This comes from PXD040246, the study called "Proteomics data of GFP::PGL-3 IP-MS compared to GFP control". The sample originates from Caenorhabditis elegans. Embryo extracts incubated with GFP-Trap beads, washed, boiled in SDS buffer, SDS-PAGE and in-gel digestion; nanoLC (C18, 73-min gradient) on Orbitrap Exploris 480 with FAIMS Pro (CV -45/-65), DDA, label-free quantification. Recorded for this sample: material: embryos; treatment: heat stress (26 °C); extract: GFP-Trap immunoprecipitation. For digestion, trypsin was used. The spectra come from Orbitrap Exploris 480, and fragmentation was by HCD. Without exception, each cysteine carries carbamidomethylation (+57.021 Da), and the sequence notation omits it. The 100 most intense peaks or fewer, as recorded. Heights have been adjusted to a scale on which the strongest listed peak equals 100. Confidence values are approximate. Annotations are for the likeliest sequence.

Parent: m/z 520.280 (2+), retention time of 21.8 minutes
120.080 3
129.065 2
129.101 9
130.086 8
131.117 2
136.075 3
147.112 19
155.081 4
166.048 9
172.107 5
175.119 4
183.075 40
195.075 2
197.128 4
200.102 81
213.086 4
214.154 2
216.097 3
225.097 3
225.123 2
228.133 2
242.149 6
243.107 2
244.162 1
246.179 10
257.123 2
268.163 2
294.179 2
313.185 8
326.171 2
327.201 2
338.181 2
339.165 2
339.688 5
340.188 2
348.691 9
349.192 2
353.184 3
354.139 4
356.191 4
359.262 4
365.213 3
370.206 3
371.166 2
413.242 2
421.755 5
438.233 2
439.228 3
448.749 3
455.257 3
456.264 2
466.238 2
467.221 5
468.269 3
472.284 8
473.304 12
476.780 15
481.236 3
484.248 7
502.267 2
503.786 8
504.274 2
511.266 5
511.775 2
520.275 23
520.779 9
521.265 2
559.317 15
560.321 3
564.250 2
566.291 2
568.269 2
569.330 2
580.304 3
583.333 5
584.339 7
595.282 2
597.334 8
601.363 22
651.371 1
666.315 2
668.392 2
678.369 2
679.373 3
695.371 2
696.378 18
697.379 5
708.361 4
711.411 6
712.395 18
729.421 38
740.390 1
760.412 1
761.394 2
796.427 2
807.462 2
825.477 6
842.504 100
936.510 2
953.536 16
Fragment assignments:
175.119 y1
472.284 y4
559.317 y5
696.378 y6
348.691 y6^2
448.749 y8^2
481.236 b4
568.269 b5
455.257 y4-NH3
228.133 y4-NH3^2
678.369 y6-H2O
339.688 y6-H2O^2
213.086 b2-H2O
326.171 b3-H2O
511.266 p-H2O^2
520.275 p^2
340.188 y6-H2O^2 isotope
349.192 y6^2 isotope
520.779 p^2 isotope
560.321 y5 isotope
697.379 y6 isotope
Best hit: (ac)-TSIHSPVTR (very likely, 90%)
Chemical formula: C44H74N14O15
Theoretical neutral mass: 1038.5458 Da
Backbone bonds with an ion: 5 of 8
From protein: Zinc finger protein lsy-27 (lsy-27, O45526)
Species: Caenorhabditis elegans
Residues the ladder does not order: S2-I3, P6-T8